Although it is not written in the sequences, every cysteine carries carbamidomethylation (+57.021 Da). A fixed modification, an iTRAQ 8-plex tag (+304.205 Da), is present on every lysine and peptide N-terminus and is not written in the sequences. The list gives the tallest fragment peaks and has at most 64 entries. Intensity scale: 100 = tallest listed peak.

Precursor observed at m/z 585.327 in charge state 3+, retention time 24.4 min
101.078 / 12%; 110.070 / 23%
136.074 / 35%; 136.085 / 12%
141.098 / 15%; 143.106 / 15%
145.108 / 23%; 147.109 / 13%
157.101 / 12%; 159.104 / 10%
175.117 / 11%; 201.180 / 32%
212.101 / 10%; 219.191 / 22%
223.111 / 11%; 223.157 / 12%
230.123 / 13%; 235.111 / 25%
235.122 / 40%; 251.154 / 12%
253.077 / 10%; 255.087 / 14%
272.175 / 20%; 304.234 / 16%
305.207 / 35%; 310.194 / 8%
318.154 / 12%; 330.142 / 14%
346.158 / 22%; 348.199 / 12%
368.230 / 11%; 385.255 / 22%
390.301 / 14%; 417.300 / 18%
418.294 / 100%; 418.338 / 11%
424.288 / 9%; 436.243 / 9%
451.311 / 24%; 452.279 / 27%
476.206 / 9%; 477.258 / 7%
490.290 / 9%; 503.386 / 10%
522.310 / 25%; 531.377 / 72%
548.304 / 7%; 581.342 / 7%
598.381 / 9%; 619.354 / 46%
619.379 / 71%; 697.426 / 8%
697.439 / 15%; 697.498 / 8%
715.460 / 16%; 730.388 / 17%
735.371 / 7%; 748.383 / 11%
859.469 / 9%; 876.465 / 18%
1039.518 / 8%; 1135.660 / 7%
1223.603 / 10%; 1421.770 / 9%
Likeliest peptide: ILPSYQEPHLPR
Reliability: firm, 99%
PTMs: only the fixed ones
Molecular formula: C74[13C]7H128N21[15N]O21
Bond coverage: 9 of 11
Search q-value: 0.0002
Order not fixed by the main ion series: P3-S4, Q6-E7
Ion assignments:
101.078 / 12% [?]; 110.070 / 23% [imm H]
136.074 / 35% [imm Y]; 136.085 / 12% [?]
141.098 / 15% [?]; 143.106 / 15% [?]
145.108 / 23% [?]; 147.109 / 13% [?]
157.101 / 12% [?]; 159.104 / 10% [?]
175.117 / 11% [y1]; 201.180 / 32% [?]
212.101 / 10% [?]; 219.191 / 22% [?]
223.111 / 11% [?]; 223.157 / 12% [?]
230.123 / 13% [?]; 235.111 / 25% [?]
235.122 / 40% [?]; 251.154 / 12% [?]
253.077 / 10% [?]; 255.087 / 14% [?]
272.175 / 20% [y2]; 304.234 / 16% [?]
305.207 / 35% [?]; 310.194 / 8% [?]
318.154 / 12% [?]; 330.142 / 14% [?]
346.158 / 22% [?]; 348.199 / 12% [int PHL]
368.230 / 11% [y3-17]; 385.255 / 22% [y3]
390.301 / 14% [a1]; 417.300 / 18% [?]
418.294 / 100% [b1]; 418.338 / 11% [?]
424.288 / 9% [?]; 436.243 / 9% [?]
451.311 / 24% [?]; 452.279 / 27% [?]
476.206 / 9% [?]; 477.258 / 7% [?]
490.290 / 9% [?]; 503.386 / 10% [a2]
522.310 / 25% [y4]; 531.377 / 72% [b2]
548.304 / 7% [?]; 581.342 / 7% [?]
598.381 / 9% [?]; 619.354 / 46% [y5]
619.379 / 71% [?]; 697.426 / 8% [?]
697.439 / 15% [b4-18]; 697.498 / 8% [?]
715.460 / 16% [b4]; 730.388 / 17% [y6-18]
735.371 / 7% [?]; 748.383 / 11% [?]
859.469 / 9% [?]; 876.465 / 18% [y7]
1039.518 / 8% [y8]; 1135.660 / 7% [?]
1223.603 / 10% [y10]; 1421.770 / 9% [?]

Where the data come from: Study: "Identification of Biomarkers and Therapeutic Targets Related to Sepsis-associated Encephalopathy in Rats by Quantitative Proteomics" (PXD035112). This sample is of Rattus norvegicus origin. Sample details: strain: Sprague-Dawley; material: whole brain tissue; time: 24 h after surgery; mixed groups: cecal ligation and puncture sepsis and sham surgery. For digestion, trypsin was used. MS instrument: TripleTOF 5600.